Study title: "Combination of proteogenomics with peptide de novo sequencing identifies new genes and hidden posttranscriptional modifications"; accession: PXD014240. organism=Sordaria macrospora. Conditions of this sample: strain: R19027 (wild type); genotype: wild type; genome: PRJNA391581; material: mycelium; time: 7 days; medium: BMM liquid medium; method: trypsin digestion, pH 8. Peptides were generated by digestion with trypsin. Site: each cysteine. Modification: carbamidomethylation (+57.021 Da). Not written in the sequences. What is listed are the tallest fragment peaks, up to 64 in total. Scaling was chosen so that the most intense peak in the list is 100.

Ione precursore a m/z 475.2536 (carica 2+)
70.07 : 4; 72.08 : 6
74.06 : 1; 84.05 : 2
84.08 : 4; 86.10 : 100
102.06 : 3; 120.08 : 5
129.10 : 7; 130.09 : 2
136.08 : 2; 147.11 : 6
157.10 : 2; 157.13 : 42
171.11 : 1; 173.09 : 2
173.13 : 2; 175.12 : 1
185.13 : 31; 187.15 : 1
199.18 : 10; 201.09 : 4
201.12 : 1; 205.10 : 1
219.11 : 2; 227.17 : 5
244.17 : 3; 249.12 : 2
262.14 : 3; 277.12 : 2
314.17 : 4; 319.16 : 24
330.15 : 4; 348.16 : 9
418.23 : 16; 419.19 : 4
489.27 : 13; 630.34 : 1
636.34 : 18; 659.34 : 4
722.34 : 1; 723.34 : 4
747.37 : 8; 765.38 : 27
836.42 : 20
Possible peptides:
- LAEFAVGDK, probability 0.99
PTMs: none; Molecular formula: C43H68N10O14; Cleavages seen: 8 of 8; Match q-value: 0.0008; Protein match: 14-3-3 domain-containing protein (SMACR_00625, A0A8S8ZRF9); Residues: 131-139; Observed mass: 948.493 Da; Specificity: one end was not made by the enzyme
Peak identities: 72.08 = imm V | 84.05 = imm E-H2O | 84.08 = imm K-NH3 | 86.10 = imm L/I | 102.06 = imm E | 120.08 = imm F | 129.10 = y(1)-H2O | 130.09 = y(1)-NH3 | 147.11 = y(1) | 157.10 = internal VG | 157.13 = a(2) | 171.11 = internal AV | 173.09 = internal AE-CO | 185.13 = b(2) | 201.09 = internal AE | 219.11 = internal FA | 249.12 = internal EF-CO | 262.14 = y(2) | 277.12 = internal EF | 314.17 = b(3) | 319.16 = y(3) | 330.15 = internal AEF-H2O | 348.16 = internal AEF | 418.23 = y(4) | 419.19 = internal AEFA | 489.27 = y(5) | 636.34 = y(6) | 747.37 = y(7)-H2O | 765.38 = y(7) | 836.42 = y(8)